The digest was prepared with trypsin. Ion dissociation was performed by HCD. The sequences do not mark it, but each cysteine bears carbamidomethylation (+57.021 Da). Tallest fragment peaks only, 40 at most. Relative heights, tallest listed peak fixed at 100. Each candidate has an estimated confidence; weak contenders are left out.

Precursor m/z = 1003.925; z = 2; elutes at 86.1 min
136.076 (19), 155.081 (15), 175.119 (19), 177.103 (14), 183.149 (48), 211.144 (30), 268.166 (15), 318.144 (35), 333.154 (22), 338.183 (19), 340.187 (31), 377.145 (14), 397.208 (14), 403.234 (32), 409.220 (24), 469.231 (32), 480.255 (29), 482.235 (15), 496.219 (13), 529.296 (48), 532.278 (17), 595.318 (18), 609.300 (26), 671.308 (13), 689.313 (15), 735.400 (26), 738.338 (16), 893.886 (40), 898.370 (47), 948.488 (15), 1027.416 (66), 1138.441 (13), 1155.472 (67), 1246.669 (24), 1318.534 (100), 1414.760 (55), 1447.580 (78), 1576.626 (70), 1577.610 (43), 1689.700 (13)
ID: YGPLEEYQECEEAAYR
Estimated probability: 0.99
Also possible: nothing close
Mods: only the fixed ones; Matched intensity: 71%; Cleavages seen: 14 of 15; Neutral mass: 2005.835 Da; Order taken from the database: Y1-G2
Fragment ions: y1 (175.119); y2 (338.183); y3 (409.220); y4 (480.255); y5 (609.300); y6 (738.338); y7 (898.370); y8 (1027.416); y9 (1155.472); y10 (1318.534); y11 (1447.580); y12 (1576.626); y13 (1689.700); y14^2+ (893.886); b3 (318.144); b6 (689.313); y9-NH3 (1138.441); b6-H2O (671.308); int GP (155.081); int PL-CO (183.149); int PL (211.144); int GPL (268.166); int PLE (340.187); int GPLE (397.208); int PLEE (469.231); imm. Y (136.076)